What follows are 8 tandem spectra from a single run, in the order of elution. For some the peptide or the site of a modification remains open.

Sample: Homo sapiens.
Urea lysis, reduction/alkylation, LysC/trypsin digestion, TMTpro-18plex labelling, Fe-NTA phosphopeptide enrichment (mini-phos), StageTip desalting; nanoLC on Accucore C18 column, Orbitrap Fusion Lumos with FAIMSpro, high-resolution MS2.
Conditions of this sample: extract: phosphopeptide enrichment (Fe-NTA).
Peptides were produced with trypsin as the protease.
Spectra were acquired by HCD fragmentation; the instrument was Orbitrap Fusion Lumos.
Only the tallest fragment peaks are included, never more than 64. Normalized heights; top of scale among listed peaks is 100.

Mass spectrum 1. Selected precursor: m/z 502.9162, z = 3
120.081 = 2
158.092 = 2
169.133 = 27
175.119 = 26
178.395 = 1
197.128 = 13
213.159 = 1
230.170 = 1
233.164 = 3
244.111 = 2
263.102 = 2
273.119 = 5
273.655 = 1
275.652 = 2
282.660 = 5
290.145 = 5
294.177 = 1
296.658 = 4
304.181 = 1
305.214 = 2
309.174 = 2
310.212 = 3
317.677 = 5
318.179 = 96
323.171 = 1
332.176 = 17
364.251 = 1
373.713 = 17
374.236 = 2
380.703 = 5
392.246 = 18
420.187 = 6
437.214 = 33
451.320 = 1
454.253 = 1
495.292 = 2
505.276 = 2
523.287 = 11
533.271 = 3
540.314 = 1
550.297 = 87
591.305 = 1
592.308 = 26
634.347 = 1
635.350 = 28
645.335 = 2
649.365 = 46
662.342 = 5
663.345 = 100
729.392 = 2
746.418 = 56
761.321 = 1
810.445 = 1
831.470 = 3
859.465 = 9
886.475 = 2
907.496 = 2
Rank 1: [TMTpro]-SMS[Phospho]APVIFDR - 99%
Fragment annotation: y1 (175.12), y2 (290.15), y3 (437.21), y4 (550.30), y4^2+ (275.65), y5 (649.37), y6 (746.42), y6^2+ (373.71), b1 (392.25), b2 (523.29), b4 (761.32), y1-NH3 (158.09), y2-NH3 (273.12), y3-NH3 (420.19), y4-NH3 (533.27), y6-NH3 (729.39), y8-H3PO4 (886.48), b2-H2O (505.28), b3-H3PO4 (592.31), b4-H3PO4 (663.35), b6-H3PO4 (859.47), a1 (364.25), a2 (495.29), internal PV-CO (169.13), internal PV (197.13), internal VI (213.16), internal FD (263.10), internal PVI (310.21), immonium F (120.08), tag ion (305.21)

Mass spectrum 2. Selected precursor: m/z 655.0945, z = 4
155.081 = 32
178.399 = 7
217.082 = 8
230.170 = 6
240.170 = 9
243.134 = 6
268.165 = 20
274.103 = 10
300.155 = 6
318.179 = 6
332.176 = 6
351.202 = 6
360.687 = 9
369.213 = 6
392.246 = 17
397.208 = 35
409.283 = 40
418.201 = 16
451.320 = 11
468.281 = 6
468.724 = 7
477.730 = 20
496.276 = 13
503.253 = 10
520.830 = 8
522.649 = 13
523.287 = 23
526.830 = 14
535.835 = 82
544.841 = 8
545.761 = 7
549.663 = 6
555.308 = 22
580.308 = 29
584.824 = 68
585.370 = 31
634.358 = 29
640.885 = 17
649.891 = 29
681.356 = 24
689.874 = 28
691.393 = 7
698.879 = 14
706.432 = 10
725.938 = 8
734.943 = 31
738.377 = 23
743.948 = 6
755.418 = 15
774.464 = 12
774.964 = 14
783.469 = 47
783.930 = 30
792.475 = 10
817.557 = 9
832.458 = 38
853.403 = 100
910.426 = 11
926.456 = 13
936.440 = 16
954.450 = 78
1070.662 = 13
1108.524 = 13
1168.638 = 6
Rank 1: [TMTpro]-SMGTGDTPGLEVPSS[Phospho]PLRK[TMTpro] - 90%; [TMTpro]-SMGTGDTPGLEVPS[Phospho]SPLRK[TMTpro] - 10%
These differ only in where the modification sits.
Fragment annotation for the first candidate: y1 (451.32), y4 (817.56), y4^2+ (409.28), y7 (1168.64), y7^2+ (584.82), y8^2+ (634.36), y9^2+ (698.88), y10^2+ (755.42), y11^2+ (783.93), y12^2+ (832.46), y12^3+ (555.31), b1 (392.25), b2 (523.29), b3 (580.31), b4 (681.36), b5 (738.38), b6 (853.40), b7 (954.45), b9 (1108.52), y7-H3PO4 (1070.66), y7-H3PO4^2+ (535.84), y8-H3PO4^2+ (585.37), y9-H3PO4^2+ (649.89), y9-H2O^2+ (689.87), y10-H3PO4^2+ (706.43), y11-H3PO4^2+ (734.94), y12-H3PO4^2+ (783.47), b7-H2O (936.44), a7 (926.46), internal PG (155.08), internal DT (217.08), internal LE (243.13), internal PGL (268.17), internal TGD (274.10), internal GLE (300.16), internal TPGL (369.21), internal PGLE (397.21), internal PGLEV (496.28)

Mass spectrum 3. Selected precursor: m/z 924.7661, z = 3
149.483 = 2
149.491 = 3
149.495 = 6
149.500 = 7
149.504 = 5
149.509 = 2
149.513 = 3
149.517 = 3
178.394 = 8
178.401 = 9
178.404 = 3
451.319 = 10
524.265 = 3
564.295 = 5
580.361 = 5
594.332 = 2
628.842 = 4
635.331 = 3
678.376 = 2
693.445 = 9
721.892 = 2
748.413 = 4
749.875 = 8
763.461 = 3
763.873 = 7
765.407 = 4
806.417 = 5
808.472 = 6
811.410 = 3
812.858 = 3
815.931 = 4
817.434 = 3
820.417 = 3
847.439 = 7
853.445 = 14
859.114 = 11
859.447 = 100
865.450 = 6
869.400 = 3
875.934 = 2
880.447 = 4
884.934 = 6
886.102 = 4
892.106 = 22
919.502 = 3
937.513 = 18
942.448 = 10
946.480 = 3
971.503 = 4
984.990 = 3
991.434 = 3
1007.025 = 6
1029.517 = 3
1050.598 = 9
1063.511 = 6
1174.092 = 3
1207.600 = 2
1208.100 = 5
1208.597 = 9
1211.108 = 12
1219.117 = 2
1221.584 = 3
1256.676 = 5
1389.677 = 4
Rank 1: [TMTpro]-GSDALS[Phospho]ETSSVS[Phospho]HIEDLEK[TMTpro] - 98%
Fragment annotation: y1 (451.32), y2 (580.36), y3 (693.45), y4 (808.47), y5 (937.51), y6 (1050.60), y7^2+ (594.33), b3 (564.30), b4 (635.33), b5 (748.41), y5-H2O (919.50), y8-H3PO4 (1256.68), y8-H3PO4^2+ (628.84), y9-H3PO4^2+ (678.38), y10-H3PO4^2+ (721.89), y11-H3PO4^2+ (765.41), y12-H3PO4^2+ (815.93), y13-H3PO4^2+ (880.45), b6-H3PO4 (817.43), b7-H3PO4 (946.48), b10-H3PO4 (1221.58), b13-H3PO4^2+ (812.86), b14-H3PO4^2+ (869.40), b16-H3PO4^2+ (991.43), p-H3PO4^3+ (892.11)

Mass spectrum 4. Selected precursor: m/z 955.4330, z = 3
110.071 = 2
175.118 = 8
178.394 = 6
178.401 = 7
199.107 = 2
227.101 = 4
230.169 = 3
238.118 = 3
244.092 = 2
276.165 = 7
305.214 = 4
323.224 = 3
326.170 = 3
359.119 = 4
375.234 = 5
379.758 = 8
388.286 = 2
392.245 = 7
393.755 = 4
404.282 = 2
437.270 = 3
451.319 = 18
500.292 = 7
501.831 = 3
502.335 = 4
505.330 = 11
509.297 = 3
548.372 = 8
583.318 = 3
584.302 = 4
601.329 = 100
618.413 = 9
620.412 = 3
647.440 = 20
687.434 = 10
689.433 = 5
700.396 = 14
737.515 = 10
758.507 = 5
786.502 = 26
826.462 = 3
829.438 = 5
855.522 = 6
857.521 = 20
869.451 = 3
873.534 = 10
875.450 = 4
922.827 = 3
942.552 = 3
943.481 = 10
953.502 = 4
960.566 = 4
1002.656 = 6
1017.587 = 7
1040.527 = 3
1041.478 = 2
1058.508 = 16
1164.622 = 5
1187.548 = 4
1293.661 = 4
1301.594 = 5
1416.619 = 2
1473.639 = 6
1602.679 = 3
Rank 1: [TMTpro]-SLLS[Phospho]VSSGM[Oxidation]EGDNEDNEVPEVTR - 98%
Fragment annotation: y1 (175.12), y2 (276.17), y3 (375.23), y5 (601.33), y6 (700.40), y7 (829.44), y8 (943.48), y9 (1058.51), y10 (1187.55), y11 (1301.59), y12 (1416.62), y13 (1473.64), y14 (1602.68), b1 (392.25), b2 (505.33), b3 (618.41), y5-H2O (583.32), y5-NH3 (584.30), y9-NH3 (1041.48), b4-H3PO4 (687.43), b5-H3PO4 (786.50), b6-H3PO4 (873.53), b6-H2O (953.50), b7-H3PO4 (960.57), b7-H2O (1040.53), b8-H3PO4 (1017.59), b9-H3PO4 (1164.62), b10-H3PO4 (1293.66), internal PE-CO (199.11), internal PE (227.10), internal NE (244.09), internal EVP (326.17), internal DNE (359.12), tag ion (305.21)

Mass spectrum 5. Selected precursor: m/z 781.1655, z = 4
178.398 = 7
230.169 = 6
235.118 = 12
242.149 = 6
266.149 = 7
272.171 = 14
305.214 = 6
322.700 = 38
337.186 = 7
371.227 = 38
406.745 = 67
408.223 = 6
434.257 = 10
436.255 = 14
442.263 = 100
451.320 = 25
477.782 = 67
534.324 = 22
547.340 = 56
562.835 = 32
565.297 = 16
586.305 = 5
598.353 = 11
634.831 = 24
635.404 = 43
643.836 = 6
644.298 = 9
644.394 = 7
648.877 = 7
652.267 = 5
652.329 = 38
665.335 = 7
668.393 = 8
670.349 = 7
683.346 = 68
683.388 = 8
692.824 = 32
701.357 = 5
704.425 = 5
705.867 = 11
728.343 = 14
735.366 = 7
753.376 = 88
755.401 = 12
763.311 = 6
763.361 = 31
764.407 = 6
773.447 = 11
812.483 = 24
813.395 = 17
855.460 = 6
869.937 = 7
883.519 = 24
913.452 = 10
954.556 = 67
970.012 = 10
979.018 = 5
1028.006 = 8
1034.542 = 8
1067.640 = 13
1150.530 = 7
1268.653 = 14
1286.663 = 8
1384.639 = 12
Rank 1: [TMTpro]-ELPPAAAIGATSLVAAPHSSSSS[Phospho]PSK[TMTpro] - 70%; [TMTpro]-ELPPAAAIGATSLVAAPHS[Phospho]SSSSPSK[TMTpro] - 10%; [TMTpro]-ELPPAAAIGATSLVAAPHSSS[Phospho]SSPSK[TMTpro] - 5%; [TMTpro]-ELPPAAAIGATSLVAAPHSS[Phospho]SSSPSK[TMTpro] - 5%
These differ only in where the modification sits.
Fragment annotation for the first candidate: y1 (451.32), y3 (635.40), y8 (1150.53), y9^2+ (644.30), y10 (1384.64), y10^2+ (692.82), y11^2+ (728.34), y13^2+ (813.40), y14^2+ (869.94), y15^2+ (913.45), y18^2+ (1028.01), b1 (434.26), b2 (547.34), b3 (644.39), b5 (812.48), b6 (883.52), b7 (954.56), b8 (1067.64), y4-H3PO4 (704.43), y10-H3PO4 (1286.66), y10-H3PO4^2+ (643.84), y13-H3PO4^2+ (764.41), y18-H3PO4^2+ (979.02), internal AIG (242.15), internal PPA (266.15), internal PPAA (337.19), internal SLVA (371.23), internal PPAAA (408.22), tag ion (305.21)

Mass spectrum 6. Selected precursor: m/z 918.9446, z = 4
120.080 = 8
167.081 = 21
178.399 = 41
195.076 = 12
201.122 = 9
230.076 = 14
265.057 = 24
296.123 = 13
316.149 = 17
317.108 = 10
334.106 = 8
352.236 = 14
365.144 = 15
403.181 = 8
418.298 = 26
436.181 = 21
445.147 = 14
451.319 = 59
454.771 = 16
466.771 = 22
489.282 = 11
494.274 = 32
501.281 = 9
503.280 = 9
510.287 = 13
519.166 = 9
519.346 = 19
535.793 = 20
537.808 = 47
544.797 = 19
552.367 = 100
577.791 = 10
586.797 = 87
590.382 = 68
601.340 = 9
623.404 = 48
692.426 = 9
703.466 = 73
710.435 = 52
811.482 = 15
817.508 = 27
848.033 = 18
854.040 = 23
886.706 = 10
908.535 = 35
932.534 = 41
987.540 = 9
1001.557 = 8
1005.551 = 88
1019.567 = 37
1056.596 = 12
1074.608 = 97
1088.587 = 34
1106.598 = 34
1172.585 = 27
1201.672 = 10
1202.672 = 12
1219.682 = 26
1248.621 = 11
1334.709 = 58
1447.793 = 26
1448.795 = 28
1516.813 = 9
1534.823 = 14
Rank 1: [TMTpro]-LTALNDSSLDLSMDSDNSMSVPS[Phospho]PTSATK[TMTpro] - 99%
Fragment annotation: y1 (451.32), y2 (552.37), y3 (623.40), y4 (710.44), y5 (811.48), y6 (908.54), y6^2+ (454.77), y8 (1172.59), y8^2+ (586.80), b1 (418.30), b2 (519.35), b3 (590.38), b4 (703.47), b5 (817.51), b6 (932.53), b7 (1019.57), b8 (1106.60), b9 (1219.68), b10 (1334.71), b11 (1447.79), b12 (1534.82), y4-H2O (692.43), y7-H3PO4^2+ (489.28), y8-H3PO4 (1074.61), y8-H3PO4^2+ (537.81), y8-H2O^2+ (577.79), b7-H2O (1001.56), b8-H2O (1088.59), b9-H2O (1201.67), b12-H2O (1516.81), internal SL (201.12), internal ND (230.08), internal PS[Phospho] (265.06), internal SLD (316.15), internal NDS (317.11), internal SMD (334.11), internal DSSL (403.18), b9-H2O M+1 (1202.67), b11 M+1 (1448.80)

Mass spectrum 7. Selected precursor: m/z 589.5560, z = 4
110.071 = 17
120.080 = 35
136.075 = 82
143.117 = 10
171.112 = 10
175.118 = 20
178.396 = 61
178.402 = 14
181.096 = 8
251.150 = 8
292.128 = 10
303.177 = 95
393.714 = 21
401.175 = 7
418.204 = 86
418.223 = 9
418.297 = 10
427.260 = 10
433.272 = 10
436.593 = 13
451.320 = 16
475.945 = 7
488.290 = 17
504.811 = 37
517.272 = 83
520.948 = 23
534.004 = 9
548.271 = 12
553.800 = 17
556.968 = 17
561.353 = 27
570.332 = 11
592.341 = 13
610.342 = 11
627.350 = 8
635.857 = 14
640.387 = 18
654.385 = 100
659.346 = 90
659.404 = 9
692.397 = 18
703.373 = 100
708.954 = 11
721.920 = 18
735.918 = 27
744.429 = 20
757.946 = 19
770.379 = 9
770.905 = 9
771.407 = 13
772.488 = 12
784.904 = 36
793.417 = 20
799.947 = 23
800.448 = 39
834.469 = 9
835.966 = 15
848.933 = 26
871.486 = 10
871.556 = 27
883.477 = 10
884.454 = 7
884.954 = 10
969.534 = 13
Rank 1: [TMTpro]-LAS[Phospho]TLVHLGEYQAAVDGAR - 70%; [TMTpro]-LAST[Phospho]LVHLGEYQAAVDGAR - 25%
These differ only in where the modification sits.
Fragment annotation for the first candidate: y1 (175.12), y3 (303.18), y4 (418.20), y5 (517.27), y7 (659.35), b1 (418.30), b6 (969.53), b7^2+ (553.80), b8^2+ (610.34), b10^2+ (703.37), b11^2+ (784.90), b12^2+ (848.93), b13^2+ (884.45), y4-NH3 (401.18), y8-NH3 (770.38), y17-H3PO4^2+ (884.95), b4-H3PO4 (659.40), b5-H3PO4 (772.49), b6-H3PO4 (871.56), b7-H3PO4^2+ (504.81), b8-H3PO4^2+ (561.35), b10-H3PO4^2+ (654.39), b11-H3PO4^2+ (735.92), b12-H3PO4^2+ (799.95), internal LG-CO (143.12), internal LG (171.11), internal HL (251.15), internal YQ (292.13), immonium H (110.07), immonium Y (136.08), b12-H3PO4^2+ M+1 (800.45)

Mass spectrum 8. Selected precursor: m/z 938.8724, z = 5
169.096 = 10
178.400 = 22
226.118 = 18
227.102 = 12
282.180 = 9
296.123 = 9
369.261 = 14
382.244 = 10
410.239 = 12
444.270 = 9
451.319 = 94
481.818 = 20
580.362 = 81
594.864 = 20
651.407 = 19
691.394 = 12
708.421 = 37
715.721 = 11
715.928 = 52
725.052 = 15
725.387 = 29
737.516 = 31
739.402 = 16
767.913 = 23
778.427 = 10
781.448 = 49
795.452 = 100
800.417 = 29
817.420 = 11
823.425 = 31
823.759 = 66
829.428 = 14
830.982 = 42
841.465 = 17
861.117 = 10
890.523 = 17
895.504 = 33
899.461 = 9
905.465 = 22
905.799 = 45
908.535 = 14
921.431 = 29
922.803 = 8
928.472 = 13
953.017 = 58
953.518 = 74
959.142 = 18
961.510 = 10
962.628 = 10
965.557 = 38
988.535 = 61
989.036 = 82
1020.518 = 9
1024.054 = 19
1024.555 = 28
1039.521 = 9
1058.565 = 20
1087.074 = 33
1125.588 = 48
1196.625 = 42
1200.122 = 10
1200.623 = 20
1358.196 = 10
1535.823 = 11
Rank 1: [TMTpro]-K[TMTpro]PQPELEMVEDAAS[Phospho]GPESLDC[Carbamidomethyl]LAGPALAC[Carbamidomethyl]GLSQEK[TMTpro] - 95%
Fragment annotation: y1 (451.32), y2 (580.36), y3 (708.42), y4 (795.45), y5 (908.54), y6 (965.56), y7 (1125.59), y8 (1196.63), y11^2+ (739.40), y12^2+ (767.91), b1 (737.52), b1^2+ (369.26), b3 (962.63), b3^2+ (481.82), b5^2+ (594.86), b6^2+ (651.41), b7^2+ (715.93), b8^2+ (781.45), b9^2+ (830.98), b10^2+ (895.50), b11^2+ (953.02), b12^2+ (988.54), b13^2+ (1024.05), y3-NH3 (691.39), y4-NH3 (778.43), y5-H2O (890.52), b14-H3PO4^2+ (1058.57), b15-H3PO4^2+ (1087.07), b17-H3PO4^2+ (1200.12), internal PA (169.10), internal PQ (226.12), internal PE (227.10), internal PAL (282.18), b11^2+ M+1 (953.52), b12^2+ M+1 (989.04), b13^2+ M+1 (1024.56), b17-H3PO4^2+ M+1 (1200.62)